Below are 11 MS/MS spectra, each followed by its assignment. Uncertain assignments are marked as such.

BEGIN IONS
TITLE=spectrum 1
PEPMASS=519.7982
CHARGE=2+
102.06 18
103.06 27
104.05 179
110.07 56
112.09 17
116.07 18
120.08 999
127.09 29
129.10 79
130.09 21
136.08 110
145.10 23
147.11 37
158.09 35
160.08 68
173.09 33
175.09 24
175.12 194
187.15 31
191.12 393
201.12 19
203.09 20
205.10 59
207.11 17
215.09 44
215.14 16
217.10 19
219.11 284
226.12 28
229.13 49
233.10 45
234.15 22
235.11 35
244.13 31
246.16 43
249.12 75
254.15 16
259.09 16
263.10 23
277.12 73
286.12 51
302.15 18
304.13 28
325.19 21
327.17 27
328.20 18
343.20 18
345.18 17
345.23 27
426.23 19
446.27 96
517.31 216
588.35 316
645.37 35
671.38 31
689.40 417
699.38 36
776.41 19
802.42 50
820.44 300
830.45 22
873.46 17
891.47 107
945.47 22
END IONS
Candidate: RVYGQLFR (confidence 0.35) or something unlisted (confidence 0.65)
Interpreted peaks: 120.08 = immonium F | 175.12 = y1 | 136.08 = immonium Y | 158.09 = y1-17 | 112.09 = immonium R-17

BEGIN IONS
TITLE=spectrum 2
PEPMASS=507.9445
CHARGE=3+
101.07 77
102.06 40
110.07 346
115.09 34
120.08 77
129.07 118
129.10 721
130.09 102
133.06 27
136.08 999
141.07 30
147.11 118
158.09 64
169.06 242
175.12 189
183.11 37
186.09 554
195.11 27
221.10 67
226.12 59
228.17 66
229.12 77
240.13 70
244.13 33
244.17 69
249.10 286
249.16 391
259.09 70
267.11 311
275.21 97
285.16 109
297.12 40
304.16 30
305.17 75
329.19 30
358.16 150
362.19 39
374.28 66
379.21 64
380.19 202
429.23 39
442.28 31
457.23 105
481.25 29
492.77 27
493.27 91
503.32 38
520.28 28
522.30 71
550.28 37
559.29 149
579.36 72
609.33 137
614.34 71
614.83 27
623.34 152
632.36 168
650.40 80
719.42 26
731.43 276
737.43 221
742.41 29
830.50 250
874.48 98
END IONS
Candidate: YIKDQHSAYLRK (confidence 0.99)
Precursor mass error: +1.1 ppm; Residues whose order the peaks leave open: Y1-I2, Y9-R11
Interpreted peaks: 136.08 = immonium Y | 129.10 = y1-18 | 249.16 = a2 | 110.07 = immonium H | 737.43 = y6 | 623.34 = y10^2 | 559.29 = y9^2 | 147.11 = y1 | 130.09 = y1-17 | 874.48 = y7 | 493.27 = y8-17^2 | 650.40 = y5 | 101.07 = immonium Q | 579.36 = y4 | 614.34 = y10-18^2 | 429.23 = y7-17^2 | 550.28 = y9-18^2 | 520.28 = b4 | 614.83 = y10-17^2 | 492.77 = y8-18^2 | 719.42 = y6-18

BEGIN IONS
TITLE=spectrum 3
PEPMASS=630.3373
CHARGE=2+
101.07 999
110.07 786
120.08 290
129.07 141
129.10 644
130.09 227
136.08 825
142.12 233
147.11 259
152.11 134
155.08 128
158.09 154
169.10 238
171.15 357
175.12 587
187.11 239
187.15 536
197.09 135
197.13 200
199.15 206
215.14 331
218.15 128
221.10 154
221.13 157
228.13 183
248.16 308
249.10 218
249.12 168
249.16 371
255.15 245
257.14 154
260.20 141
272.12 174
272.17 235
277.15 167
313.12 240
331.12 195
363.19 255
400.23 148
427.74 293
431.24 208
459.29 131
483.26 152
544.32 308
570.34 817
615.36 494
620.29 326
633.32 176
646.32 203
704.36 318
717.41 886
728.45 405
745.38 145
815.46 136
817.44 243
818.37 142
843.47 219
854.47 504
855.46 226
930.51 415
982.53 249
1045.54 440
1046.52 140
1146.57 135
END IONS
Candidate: LTDSDLALQQR (confidence 0.90)
Precursor mass error: +6.6 ppm; Residues whose order the peaks leave open: none
Interpreted peaks: 101.07 = immonium Q | 175.12 = y1 | 187.15 = a2 | 615.36 = y5 | 1045.54 = y9 | 930.51 = y8 | 728.45 = y6 | 215.14 = b2 | 544.32 = y4 | 843.47 = y7 | 431.24 = y3 | 197.13 = b2-18 | 158.09 = y1-17 | 1146.57 = y10

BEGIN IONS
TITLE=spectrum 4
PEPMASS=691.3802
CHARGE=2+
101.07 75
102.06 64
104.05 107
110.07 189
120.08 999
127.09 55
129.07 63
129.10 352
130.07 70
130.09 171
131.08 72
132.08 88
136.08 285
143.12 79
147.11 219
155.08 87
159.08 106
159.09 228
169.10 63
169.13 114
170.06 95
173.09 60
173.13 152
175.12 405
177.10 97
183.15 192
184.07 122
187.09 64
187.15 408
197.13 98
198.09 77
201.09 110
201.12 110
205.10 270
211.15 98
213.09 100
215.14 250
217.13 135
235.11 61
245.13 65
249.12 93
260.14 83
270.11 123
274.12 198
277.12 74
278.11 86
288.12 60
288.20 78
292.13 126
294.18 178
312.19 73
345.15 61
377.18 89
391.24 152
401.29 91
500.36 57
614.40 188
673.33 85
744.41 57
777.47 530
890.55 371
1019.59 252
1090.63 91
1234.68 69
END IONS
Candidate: FGSAEIYNVLIR (confidence 0.99)
Precursor mass error: +4.1 ppm; Residues whose order the peaks leave open: none
Interpreted peaks: 120.08 = immonium F | 777.47 = y6 | 175.12 = y1 | 890.55 = y7 | 136.08 = immonium Y | 205.10 = b2 | 1019.59 = y8 | 274.12 = b3-18 | 614.40 = y5 | 292.13 = b3 | 270.11 = int SAE-18 | 201.09 = int AE | 159.08 = int SA | 177.10 = a2 | 401.29 = y3 | 1090.63 = y9 | 377.18 = int YNV | 278.11 = int YN | 288.20 = y2 | 131.08 = int SA-28 | 1234.68 = y11 | 102.06 = immonium E | 187.09 = b2-18 | 288.12 = int SAE | 173.09 = int AE-28 | 500.36 = y4

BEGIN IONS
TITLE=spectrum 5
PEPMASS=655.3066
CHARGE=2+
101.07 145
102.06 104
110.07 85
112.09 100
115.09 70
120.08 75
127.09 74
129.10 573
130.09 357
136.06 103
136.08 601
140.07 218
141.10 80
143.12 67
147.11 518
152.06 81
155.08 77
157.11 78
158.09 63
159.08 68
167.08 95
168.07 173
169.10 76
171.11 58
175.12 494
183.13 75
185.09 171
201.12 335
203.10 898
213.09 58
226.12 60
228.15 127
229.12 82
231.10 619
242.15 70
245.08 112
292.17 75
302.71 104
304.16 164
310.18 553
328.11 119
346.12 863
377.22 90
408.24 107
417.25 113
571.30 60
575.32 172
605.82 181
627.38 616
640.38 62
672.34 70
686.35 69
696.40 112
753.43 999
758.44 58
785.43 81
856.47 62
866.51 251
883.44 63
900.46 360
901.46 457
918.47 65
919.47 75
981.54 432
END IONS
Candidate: TEDIGS[+79.9663]PLLER (confidence 0.99)
Precursor mass error: +1.8 ppm; Residues whose order the peaks leave open: T1-E2, I4-S6, P7-L8
Interpreted peaks: 753.43 = y7-98 | 203.10 = a2 | 346.12 = b3 | 231.10 = b2 | 627.38 = y5 | 175.12 = y1 | 981.54 = y9-98 | 201.12 = int DI-28 | 866.51 = y8-98 | 304.16 = y2 | 328.11 = b3-18 | 417.25 = y3 | 696.40 = y6-98 | 245.08 = int ED | 102.06 = immonium E | 112.09 = immonium R-17 | 377.22 = y7-98^2 | 229.12 = int DI | 157.11 = y1-18 | 143.12 = int IG-28 | 158.09 = y1-17 | 171.11 = int IG | 213.09 = b2-18

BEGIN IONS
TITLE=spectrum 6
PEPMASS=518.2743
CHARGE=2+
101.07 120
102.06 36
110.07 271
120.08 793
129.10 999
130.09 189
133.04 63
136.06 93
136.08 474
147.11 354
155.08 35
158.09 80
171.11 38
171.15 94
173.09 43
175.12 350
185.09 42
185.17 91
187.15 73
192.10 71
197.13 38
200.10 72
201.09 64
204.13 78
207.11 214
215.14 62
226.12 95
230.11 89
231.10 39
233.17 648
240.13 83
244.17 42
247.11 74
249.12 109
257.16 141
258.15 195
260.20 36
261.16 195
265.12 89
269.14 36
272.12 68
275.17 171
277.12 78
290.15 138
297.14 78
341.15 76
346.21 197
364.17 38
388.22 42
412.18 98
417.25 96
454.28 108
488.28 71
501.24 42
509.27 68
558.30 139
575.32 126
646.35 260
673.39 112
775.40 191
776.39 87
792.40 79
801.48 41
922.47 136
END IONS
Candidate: IFEASAAAQK (confidence 0.99)
Precursor mass error: -5.4 ppm; Residues whose order the peaks leave open: none
Interpreted peaks: 129.10 = y1-18 | 120.08 = immonium F | 233.17 = a2 | 147.11 = y1 | 646.35 = y7 | 346.21 = y3 | 261.16 = b2 | 258.15 = y2-17 | 775.40 = y8 | 130.09 = y1-17 | 275.17 = y2 | 257.16 = y2-18 | 922.47 = y9 | 575.32 = y6 | 101.07 = immonium Q | 417.25 = y4 | 230.11 = int ASA | 488.28 = y5 | 509.27 = prec-18^2 | 102.06 = immonium E

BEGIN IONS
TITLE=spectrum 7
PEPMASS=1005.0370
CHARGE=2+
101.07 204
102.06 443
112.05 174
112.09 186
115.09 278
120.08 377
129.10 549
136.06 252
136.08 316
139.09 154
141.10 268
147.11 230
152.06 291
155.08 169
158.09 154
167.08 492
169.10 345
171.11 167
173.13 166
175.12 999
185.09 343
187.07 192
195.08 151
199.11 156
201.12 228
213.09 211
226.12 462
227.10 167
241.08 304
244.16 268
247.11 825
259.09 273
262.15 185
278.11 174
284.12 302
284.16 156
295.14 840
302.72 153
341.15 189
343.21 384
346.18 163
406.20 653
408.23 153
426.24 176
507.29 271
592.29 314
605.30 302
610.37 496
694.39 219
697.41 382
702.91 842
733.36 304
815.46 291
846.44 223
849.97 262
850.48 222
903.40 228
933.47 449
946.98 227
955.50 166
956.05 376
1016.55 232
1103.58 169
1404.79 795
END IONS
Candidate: VIS[+79.9663]PQPTGGGPLKSPGLPAR (confidence 0.90)
Precursor mass error: +4.4 ppm; Residues whose order the peaks leave open: I2-S3, P4-Q5, P6-K13, P15-L17, P18-A19
Interpreted peaks: 175.12 = y1 | 702.91 = y15^2 | 1404.79 = y15 | 610.37 = y6 | 343.21 = y3 | 697.41 = y7 | 956.05 = prec-98^2 | 815.46 = y17^2 | 507.29 = b5-98 | 849.97 = y18-98^2 | 946.98 = y19-17^2 | 694.39 = y15-17^2 | 101.07 = immonium Q | 112.09 = immonium R-17 | 955.50 = y19^2 | 158.09 = y1-17

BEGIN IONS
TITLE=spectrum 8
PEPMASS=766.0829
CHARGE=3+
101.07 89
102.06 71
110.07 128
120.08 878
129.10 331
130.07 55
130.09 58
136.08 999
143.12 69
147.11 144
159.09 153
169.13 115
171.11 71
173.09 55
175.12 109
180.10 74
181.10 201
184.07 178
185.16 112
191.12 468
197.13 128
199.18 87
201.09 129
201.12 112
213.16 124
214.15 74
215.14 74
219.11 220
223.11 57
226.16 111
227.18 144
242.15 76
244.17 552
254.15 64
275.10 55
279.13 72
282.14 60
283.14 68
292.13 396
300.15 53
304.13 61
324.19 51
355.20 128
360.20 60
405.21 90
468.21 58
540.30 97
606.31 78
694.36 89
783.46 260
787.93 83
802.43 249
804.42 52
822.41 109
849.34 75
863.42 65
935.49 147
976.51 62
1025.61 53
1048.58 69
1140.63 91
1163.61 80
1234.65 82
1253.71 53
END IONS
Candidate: AFYQLVASYLDNKPSLLEPK (confidence 0.90)
Precursor mass error: +5.1 ppm; Residues whose order the peaks leave open: A1-F2, Y3-V6, A7-Y9, N12-K13, P14-E18
Interpreted peaks: 136.08 = immonium Y | 120.08 = immonium F | 244.17 = y2 | 191.12 = a2 | 292.13 = int YQ | 129.10 = y1-18 | 783.46 = y7 | 219.11 = b2 | 227.18 = int LL | 147.11 = y1 | 355.20 = y3-18 | 213.16 = int LV | 185.16 = int LV-28 | 201.12 = int SL | 226.16 = y2-18 | 540.30 = int PSLLE | 1140.63 = y10 | 405.21 = int YQL | 101.07 = immonium Q | 199.18 = int LL-28 | 787.93 = y14^2 | 242.15 = int QL | 214.15 = int QL-28 | 171.11 = int VA | 102.06 = immonium E | 143.12 = int VA-28 | 863.42 = b8-17 | 130.09 = y1-17 | 1253.71 = y11 | 1025.61 = y9

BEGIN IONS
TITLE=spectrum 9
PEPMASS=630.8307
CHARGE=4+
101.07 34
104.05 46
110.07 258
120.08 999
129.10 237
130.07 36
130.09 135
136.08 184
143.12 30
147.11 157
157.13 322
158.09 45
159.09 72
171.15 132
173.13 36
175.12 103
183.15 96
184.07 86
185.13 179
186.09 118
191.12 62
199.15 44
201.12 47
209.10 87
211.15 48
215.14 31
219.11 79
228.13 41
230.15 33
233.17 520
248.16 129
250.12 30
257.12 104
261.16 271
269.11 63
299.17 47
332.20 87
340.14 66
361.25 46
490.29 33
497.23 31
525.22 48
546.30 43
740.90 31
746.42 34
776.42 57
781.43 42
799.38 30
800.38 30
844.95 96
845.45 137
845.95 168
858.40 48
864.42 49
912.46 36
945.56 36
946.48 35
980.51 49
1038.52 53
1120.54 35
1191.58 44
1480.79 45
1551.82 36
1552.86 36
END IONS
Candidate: LFAIANAMHAGYTVDRIWELTK (confidence 0.99)
Precursor mass error: -2.3 ppm; Residues whose order the peaks leave open: L1-F2, A5-M8, G11-D15, R16-W18
Interpreted peaks: 120.08 = immonium F | 233.17 = a2 | 157.13 = int AI-28 | 261.16 = b2 | 110.07 = immonium H | 129.10 = y1-18 | 136.08 = immonium Y | 185.13 = int AI | 845.95 = y14^2+2i | 147.11 = y1 | 845.45 = y14^2+i | 130.09 = y1-17 | 248.16 = y2 | 186.09 = int AN | 257.12 = int ANA | 844.95 = y14^2 | 209.10 = int HA | 332.20 = b3 | 219.11 = int FA | 159.09 = immonium W | 340.14 = int AMH | 269.11 = int MH | 191.12 = int FA-28 | 776.42 = y13^2 | 1038.52 = y18^2 | 299.17 = int IAN | 201.12 = int TV | 104.05 = immonium M | 361.25 = y3 | 1480.79 = y12 | 158.09 = int AN-28 | 945.56 = y7 | 1551.82 = y13 | 173.13 = int TV-28 | 490.29 = y4 | 230.15 = y2-18 | 215.14 = int LT | 740.90 = y12^2

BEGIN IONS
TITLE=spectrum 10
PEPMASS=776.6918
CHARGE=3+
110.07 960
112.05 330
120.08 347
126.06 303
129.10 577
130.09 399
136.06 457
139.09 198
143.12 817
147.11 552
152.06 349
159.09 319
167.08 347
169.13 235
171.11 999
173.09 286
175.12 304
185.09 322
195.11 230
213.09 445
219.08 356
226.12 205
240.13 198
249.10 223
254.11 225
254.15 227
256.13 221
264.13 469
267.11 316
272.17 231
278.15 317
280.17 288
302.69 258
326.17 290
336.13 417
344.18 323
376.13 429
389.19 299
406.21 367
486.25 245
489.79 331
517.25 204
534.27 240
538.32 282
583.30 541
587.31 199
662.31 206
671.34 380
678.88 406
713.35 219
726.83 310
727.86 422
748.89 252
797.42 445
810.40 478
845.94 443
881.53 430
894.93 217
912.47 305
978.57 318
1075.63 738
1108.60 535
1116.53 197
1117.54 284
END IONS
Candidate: VATTS[+79.9663]PPPHAT[+79.9663]PVLQHQQMK (confidence 0.80) or VAT[+79.9663]TSPPPHAT[+79.9663]PVLQHQQMK (confidence 0.10) or VATT[+79.9663]SPPPHAT[+79.9663]PVLQHQQMK (confidence 0.10)
The peaks do not settle the modification site.
Interpreted peaks for the first candidate: 171.11 = b2 | 110.07 = immonium H | 143.12 = a2 | 129.10 = y1-18 | 147.11 = y1 | 1108.60 = y9 | 797.42 = y14-98^2 | 845.94 = y15-98^2 | 130.09 = y1-17 | 671.34 = y5 | 406.21 = y3 | 278.15 = y2 | 912.47 = y7 | 389.19 = y3-17 | 748.89 = y13-98^2 | 534.27 = y4 | 254.15 = b3-18 | 894.93 = y15^2 | 517.25 = y4-17

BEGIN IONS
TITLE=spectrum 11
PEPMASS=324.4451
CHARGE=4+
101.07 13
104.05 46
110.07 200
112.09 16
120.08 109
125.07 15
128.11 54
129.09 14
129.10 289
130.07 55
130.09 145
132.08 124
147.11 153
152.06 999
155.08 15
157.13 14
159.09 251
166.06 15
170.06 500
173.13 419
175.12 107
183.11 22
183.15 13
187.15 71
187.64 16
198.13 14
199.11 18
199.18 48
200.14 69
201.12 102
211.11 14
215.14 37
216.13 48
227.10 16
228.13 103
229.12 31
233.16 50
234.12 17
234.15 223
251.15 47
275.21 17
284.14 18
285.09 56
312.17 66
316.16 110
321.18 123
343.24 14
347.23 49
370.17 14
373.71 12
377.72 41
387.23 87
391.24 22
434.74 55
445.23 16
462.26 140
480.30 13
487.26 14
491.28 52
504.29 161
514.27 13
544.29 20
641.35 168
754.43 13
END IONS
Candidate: ISIINIHSNKR (confidence 0.99)
Precursor mass error: -0.3 ppm; Residues whose order the peaks leave open: I1-S2, S8-K10
Interpreted peaks: 173.13 = a2 | 110.07 = immonium H | 641.35 = y5 | 504.29 = y4 | 321.18 = y5^2 | 175.12 = y1 | 201.12 = b2 | 387.23 = b7-18^2 | 312.17 = y5-18^2 | 434.74 = y7^2 | 491.28 = y8^2 | 377.72 = y6^2 | 183.11 = b2-18 | 112.09 = immonium R-17 | 487.26 = y4-17 | 754.43 = y6

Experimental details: Organism: Neurospora crassa. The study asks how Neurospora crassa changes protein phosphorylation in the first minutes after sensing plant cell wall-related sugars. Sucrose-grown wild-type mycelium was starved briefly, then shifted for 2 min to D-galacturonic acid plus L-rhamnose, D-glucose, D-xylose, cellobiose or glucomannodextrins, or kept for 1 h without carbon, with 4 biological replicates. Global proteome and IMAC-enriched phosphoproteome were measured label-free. Proteolytic enzyme: trypsin. Instrument used: Q Exactive.